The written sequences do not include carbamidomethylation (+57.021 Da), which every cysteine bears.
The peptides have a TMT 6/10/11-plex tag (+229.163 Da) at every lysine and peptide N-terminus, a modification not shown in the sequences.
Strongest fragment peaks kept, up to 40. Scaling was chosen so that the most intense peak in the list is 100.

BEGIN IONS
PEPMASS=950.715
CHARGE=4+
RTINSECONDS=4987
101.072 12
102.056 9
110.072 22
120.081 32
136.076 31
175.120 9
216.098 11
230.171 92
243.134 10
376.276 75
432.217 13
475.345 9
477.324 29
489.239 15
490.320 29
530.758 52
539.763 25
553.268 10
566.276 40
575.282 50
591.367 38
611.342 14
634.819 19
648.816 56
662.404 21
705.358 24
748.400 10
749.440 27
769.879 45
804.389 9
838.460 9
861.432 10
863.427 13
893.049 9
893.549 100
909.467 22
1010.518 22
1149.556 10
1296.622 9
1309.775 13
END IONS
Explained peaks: 376.276 y1, 490.320 y2, 591.367 y3, 662.404 y4, 749.440 y5, 909.467 y6, 1010.518 y7, 611.342 b3, 748.400 b4, 863.427 b5, 432.217 b5^2, 489.239 b6^2, 539.763 b7^2, 1149.556 b8, 575.282 b8^2, 1296.622 b9, 648.816 b9^2, 705.358 b10^2, 769.879 b11^2, 530.758 b7-H2O^2, 566.276 b8-H2O^2, 861.432 b13-NH3^2, 216.098 NT internal, 243.134 LE internal, 101.072 immonium Q, 102.056 immonium E, 110.072 immonium H, 120.081 immonium F, 136.076 immonium Y, 230.171 intact tag
Possible sequences:
* FSFHDNTAFLEISQLEGTDSGTYTCSATNK - firm, 99%
Modified residues: only the fixed ones
Formula: C160[13C]8H253N39[15N]2O57S
Calculated monoisotopic mass: 3798.8089 Da
Bond coverage: 16 of 29
Protein: Titin (Ttn, A2ASS6)
Measured neutral mass: 3798.831 Da

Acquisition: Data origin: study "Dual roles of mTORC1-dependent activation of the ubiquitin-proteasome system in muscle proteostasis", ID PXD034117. Material from Mus musculus was analysed. Protease for the digest: trypsin. Analysis was carried out on Q Exactive HF.